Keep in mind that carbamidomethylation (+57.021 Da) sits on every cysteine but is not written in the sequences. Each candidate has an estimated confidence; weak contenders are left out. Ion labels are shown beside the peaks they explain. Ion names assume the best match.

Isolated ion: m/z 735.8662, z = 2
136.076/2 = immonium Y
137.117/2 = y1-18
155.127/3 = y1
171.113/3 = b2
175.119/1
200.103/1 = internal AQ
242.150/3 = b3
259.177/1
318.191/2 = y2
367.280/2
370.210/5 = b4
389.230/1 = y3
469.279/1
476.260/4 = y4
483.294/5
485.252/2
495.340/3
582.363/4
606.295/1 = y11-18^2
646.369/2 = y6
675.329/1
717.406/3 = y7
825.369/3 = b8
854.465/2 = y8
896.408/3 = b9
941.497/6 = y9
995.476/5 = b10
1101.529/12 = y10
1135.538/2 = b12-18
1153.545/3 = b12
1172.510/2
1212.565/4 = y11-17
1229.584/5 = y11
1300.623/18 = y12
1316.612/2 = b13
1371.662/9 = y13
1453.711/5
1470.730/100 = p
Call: VAAQCSHAAVSAYK[Label:13C(6)15N(2)]
How sure: confident, 99%
Lower-ranked matches: -
Modified residues: a heavy SILAC label on K14 | Chemical formula: C56[13C]6H99N17[15N]2O20S | Error: +0.1 ppm | Cleavages seen: 13 of 13 | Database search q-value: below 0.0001 | Organism: Homo sapiens | Precursor neutral mass: 1469.718 Da

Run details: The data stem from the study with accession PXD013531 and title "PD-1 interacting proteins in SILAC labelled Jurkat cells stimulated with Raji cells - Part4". Sample origin: Homo sapiens. Experimental condition: strain: Jurkat T cells with heavy-labelled Raji B cells; material: PD-1-OST affinity-purified complexes from cell lysate; extract: Strep-Tactin affinity purification. The sample was digested using trypsin. The mass spectrometer used for acquisition was Orbitrap Fusion Lumos. Multiply charged fragments may be listed at their singly charged m/z, since the data were charge-deconvoluted.